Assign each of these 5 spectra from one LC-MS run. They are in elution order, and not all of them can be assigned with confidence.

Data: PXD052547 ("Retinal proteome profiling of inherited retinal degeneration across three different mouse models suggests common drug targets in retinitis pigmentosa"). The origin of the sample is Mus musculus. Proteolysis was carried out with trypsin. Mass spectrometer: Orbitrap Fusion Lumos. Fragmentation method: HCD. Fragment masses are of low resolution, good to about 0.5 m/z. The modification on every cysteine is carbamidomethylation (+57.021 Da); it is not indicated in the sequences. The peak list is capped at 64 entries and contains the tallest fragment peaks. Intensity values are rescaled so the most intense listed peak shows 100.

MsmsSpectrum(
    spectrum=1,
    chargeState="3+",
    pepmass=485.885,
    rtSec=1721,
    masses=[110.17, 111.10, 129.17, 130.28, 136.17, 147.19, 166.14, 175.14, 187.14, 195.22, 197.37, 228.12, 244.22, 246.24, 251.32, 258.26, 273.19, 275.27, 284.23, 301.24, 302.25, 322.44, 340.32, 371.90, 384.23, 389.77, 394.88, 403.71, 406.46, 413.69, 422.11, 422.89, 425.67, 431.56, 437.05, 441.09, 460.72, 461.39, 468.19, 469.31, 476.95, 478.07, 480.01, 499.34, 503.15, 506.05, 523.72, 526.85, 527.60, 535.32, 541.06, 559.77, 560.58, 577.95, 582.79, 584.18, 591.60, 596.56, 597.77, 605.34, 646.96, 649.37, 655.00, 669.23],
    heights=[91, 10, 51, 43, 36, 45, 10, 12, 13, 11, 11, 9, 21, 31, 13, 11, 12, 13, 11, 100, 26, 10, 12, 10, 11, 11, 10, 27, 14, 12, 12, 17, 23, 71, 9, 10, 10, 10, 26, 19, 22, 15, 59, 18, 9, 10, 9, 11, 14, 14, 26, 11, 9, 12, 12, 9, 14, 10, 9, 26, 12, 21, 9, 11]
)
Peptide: CNCQSHGIPASPK - 0.70
Fragment annotation:
* 147.19 = y(1)
* 244.22 = y(2)
* 499.34 = y(5)
* 403.71 = y(8)++
* 591.60 = y(11)++
* 275.27 = b(2)
* 422.89 = b(7)++
* 129.17 = y(1)-H2O
* 480.01 = prec-H2O+++
* 110.17 = imm(H)

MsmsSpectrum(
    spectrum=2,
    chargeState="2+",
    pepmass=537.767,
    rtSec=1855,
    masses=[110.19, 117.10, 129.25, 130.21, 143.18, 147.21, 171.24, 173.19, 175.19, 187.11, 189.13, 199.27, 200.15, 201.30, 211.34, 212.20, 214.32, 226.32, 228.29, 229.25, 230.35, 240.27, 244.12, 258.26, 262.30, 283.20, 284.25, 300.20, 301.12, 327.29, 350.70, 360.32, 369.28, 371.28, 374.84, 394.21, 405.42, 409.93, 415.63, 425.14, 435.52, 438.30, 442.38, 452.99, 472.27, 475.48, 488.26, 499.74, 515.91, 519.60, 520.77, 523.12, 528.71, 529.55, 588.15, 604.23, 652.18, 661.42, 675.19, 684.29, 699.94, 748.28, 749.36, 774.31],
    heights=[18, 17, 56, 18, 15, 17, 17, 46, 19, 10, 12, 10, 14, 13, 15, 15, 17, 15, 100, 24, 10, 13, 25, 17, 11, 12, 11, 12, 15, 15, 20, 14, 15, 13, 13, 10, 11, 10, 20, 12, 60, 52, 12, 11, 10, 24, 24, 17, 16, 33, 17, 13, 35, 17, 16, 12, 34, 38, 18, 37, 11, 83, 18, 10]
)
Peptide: QVYDSHTPK - 0.25; alternatively VQVPNM(+15.99)QDK - 0.25
More than one peptide fits the precursor and some of the fragments.
Fragment annotation for the leading candidate:
* 147.21 = y(1)
* 244.12 = y(2)
* 684.29 = y(6)
* 228.29 = b(2)
* 488.26 = b(4)-H2O
* 200.15 = a(2)
* 528.71 = prec-H2O++
* 110.19 = imm(H)

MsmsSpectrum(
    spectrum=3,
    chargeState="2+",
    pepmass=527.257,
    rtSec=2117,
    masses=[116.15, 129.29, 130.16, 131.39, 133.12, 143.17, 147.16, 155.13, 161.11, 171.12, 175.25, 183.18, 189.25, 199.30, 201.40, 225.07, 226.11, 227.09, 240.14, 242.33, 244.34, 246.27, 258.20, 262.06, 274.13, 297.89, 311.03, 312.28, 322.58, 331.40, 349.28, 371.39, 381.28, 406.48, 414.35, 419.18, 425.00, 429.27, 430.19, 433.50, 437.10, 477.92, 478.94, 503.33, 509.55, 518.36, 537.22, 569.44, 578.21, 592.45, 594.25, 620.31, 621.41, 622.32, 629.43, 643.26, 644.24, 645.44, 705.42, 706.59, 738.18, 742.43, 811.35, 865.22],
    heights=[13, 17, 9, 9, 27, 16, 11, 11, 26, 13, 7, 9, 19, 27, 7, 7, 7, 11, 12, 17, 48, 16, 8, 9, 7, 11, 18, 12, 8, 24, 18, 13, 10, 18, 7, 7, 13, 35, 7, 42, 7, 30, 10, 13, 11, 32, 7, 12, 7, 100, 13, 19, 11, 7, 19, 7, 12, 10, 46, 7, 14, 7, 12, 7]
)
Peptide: STCIYGGAPK - 0.95
Elemental formula: C45H72N12O15S; Intensity explained: 38%
Fragment annotation:
* 147.16 = y(1)
* 244.34 = y(2)
* 429.27 = y(5)
* 592.45 = y(6)
* 705.42 = y(7)
* 433.50 = y(8)++
* 189.25 = b(2)
* 349.28 = b(3)
* 129.29 = y(1)-H2O
* 171.12 = b(2)-H2O
* 518.36 = prec-H2O++
* 430.19 = y(5) 13C
* 706.59 = y(7) 13C

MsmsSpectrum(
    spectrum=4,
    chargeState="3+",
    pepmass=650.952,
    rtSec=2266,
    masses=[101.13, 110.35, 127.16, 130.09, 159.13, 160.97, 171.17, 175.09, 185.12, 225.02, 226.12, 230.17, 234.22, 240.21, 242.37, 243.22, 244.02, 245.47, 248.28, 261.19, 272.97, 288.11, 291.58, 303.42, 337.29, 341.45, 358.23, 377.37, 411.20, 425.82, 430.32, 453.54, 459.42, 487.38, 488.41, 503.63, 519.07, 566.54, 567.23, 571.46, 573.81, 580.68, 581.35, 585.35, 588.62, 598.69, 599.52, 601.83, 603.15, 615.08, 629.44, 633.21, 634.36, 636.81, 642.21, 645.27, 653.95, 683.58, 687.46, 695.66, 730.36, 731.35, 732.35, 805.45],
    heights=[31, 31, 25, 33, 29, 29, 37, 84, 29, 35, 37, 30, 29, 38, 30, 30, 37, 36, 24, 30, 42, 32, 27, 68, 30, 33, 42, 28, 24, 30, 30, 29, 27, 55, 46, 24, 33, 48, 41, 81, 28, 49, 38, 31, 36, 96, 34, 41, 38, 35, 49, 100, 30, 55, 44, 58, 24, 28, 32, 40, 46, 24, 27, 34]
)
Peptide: unidentified

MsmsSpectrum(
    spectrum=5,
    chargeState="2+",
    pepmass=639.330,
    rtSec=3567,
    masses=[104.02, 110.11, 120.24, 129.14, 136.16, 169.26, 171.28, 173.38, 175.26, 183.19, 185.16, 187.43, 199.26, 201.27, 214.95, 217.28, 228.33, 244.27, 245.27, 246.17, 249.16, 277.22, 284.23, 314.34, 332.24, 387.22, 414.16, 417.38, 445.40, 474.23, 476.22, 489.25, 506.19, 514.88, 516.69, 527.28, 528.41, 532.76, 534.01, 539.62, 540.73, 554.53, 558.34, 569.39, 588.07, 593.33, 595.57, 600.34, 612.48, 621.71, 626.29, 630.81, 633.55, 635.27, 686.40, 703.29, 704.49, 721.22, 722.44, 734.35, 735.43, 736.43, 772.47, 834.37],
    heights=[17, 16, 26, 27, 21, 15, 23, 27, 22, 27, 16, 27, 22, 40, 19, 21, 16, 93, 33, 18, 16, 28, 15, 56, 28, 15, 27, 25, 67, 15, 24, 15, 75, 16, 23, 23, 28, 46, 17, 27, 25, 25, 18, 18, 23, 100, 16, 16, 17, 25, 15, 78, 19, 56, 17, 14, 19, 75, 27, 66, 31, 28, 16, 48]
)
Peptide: LGICVTQFDPK - 0.45
Fragment annotation:
* 244.27 = y(2)
* 506.19 = y(4)
* 834.37 = y(7)
* 554.53 = y(9)++
* 171.28 = b(2)
* 284.23 = b(3)
* 772.47 = b(7)
* 129.14 = y(1)-H2O
* 626.29 = b(6)-H2O
* 120.24 = imm(F)